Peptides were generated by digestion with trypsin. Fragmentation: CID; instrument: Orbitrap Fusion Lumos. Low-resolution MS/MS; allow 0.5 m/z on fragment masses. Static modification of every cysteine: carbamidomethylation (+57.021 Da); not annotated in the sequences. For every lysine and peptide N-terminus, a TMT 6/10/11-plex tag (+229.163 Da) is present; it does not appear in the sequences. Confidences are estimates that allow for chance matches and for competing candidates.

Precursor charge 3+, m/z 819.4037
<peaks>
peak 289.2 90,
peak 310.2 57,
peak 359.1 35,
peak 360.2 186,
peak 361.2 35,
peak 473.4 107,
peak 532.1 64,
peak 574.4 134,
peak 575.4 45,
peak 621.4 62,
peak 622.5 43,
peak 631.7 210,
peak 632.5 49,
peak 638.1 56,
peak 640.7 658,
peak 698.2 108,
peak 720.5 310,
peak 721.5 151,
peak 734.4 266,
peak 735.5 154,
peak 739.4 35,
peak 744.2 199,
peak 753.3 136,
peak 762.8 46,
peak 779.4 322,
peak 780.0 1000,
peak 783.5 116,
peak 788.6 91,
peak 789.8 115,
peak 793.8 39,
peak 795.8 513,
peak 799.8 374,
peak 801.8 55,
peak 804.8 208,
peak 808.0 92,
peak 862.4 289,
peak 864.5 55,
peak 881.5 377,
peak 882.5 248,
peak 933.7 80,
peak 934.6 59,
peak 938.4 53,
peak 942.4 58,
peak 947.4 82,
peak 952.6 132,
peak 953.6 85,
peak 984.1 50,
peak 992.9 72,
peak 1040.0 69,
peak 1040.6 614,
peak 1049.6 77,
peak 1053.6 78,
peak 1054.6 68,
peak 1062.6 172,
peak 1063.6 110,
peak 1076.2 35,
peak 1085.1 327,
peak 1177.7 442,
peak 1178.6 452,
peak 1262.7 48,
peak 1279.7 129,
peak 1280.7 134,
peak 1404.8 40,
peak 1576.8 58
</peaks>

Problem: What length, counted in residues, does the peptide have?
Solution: It has 19 residues.

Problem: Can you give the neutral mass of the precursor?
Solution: Neutral mass = 3 × (m/z − 1.00728) = 2455.189 Da.

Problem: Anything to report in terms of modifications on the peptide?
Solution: Modifications to report: none.

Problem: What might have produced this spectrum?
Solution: VYEVVNEDPETAFCTLANR (99%)

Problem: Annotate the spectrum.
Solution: 289.2 [y2], 360.2 [y3], 361.2 [y3 M+1], 473.4 [y4], 574.4 [y5], 575.4 [y5 M+1], 621.4 [b3], 638.1 [b9^2], 640.7 [y11^2], 698.2 [y12^2], 720.5 [b4], 721.5 [b4 M+1], 734.4 [y6], 735.5 [y6 M+1], 744.2 [b11-H2O^2], 753.3 [b11^2 or y13-H2O^2], 779.4 [b12-H2O^2], 788.6 [b12^2], 862.4 [b13^2], 864.5 [y7-NH3], 881.5 [y7], 882.5 [y7 M+1], 933.7 [b6], 952.6 [y8], 953.6 [y8 M+1], 1040.0 [b16-H2O^2], 1053.6 [y9], 1062.6 [b7], 1063.6 [b7 M+1], 1177.7 [b8], 1262.7 [y11-NH3], 1279.7 [y11]

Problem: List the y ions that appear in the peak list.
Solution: y2, y3, y4, y5, y6, y7, y8, y9, y11 and y12.

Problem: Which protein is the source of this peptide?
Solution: Ubiquitin carboxyl-terminal hydrolase 16 (USP16, Q9Y5T5), residues 605 to 623.